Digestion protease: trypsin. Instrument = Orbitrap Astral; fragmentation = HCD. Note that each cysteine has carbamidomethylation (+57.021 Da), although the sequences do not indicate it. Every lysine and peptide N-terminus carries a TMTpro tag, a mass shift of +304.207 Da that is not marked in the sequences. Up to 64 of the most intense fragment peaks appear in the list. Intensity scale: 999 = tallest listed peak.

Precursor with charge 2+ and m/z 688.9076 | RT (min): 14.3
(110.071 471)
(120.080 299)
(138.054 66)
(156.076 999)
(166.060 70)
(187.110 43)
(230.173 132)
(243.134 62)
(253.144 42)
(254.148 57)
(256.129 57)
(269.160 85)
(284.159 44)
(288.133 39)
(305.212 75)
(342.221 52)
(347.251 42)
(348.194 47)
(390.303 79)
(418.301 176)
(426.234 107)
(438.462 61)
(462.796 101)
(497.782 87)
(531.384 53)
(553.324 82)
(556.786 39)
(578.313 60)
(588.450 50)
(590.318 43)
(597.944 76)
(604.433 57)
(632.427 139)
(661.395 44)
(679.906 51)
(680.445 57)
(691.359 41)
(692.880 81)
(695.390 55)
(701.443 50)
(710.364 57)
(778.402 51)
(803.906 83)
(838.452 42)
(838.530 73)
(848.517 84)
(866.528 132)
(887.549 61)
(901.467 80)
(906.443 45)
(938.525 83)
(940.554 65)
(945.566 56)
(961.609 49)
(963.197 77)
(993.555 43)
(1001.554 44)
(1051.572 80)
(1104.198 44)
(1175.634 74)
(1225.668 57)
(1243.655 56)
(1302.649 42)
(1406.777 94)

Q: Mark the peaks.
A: y1 +H = 156.076 | y2 +L = 269.160 | b1 +L = 418.301 | b2 +I = 531.384 | b3 +T = 632.427 | b5 +SF = 866.528 | b4-H2O = 701.443 | b5-H2O = 848.517 | b6-H2O = 961.609 | a1 = 390.303 | a3 = 604.433 | a5 = 838.530 | p-H2O²⁺ = 679.906 | LE internal = 243.134 | immonium H = 110.071 | immonium F = 120.080 | intact tag = 305.212

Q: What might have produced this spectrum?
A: LITSFLELH, probability 0.99

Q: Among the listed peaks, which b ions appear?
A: b1, b2, b3 and b5.

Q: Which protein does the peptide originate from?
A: Cytochrome b-245 chaperone 1 (CYBC1, Q9BQA9), residues 156 to 164.